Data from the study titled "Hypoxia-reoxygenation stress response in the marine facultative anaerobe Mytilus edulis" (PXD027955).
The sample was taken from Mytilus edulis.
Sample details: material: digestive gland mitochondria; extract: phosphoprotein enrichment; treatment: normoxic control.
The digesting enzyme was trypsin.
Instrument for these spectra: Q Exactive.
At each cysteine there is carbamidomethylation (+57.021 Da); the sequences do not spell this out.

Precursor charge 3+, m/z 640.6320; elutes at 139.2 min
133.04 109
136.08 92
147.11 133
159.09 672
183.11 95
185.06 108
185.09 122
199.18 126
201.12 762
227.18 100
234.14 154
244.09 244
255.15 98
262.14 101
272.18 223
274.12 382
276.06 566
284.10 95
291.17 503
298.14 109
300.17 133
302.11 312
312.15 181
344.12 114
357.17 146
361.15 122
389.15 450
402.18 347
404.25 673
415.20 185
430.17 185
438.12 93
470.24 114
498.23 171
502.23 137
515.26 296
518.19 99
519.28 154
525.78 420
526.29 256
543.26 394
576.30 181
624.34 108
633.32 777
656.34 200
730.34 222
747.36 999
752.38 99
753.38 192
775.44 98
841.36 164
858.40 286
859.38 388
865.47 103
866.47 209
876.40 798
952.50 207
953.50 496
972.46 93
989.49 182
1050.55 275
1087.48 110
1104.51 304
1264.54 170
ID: GADWLLCDIENGGDLGSK (99%)
Mods: only the fixed ones; Error: +0.6 ppm; Share of listed intensity explained: 69%; Bond coverage: 15 of 17; From protein: Pyruvate kinase (MEDL_53070, A0A8S3U4G4); Residues: 311-328
Interpreted peaks:
747.36 → y8
876.40 → y9
633.32 → y7
404.25 → y4
159.09 → Imm-W
276.06 → int. CD
291.17 → y3
389.15 → int. LCD
543.26 → b5
859.38 → y9-NH3
274.12 → int. LC
402.18 → a4
302.11 → int. DW
1104.51 → y11
515.26 → a5
858.40 → y9-H2O
244.09 → b3
272.18 → int. WL-CO
730.34 → y8-NH3
656.34 → b6
415.20 → int. DWL
430.17 → b4
989.49 → y10
576.30 → y6
1264.54 → y12
519.28 → y5
234.14 → y2
502.23 → int. LLCD
300.17 → int. WL
147.11 → y1
199.18 → int. LL-CO
344.12 → int. NGGD
1087.48 → y11-NH3
133.04 → Imm-C(cam)
227.18 → int. LL
518.19 → int. CDIE
972.46 → y10-NH3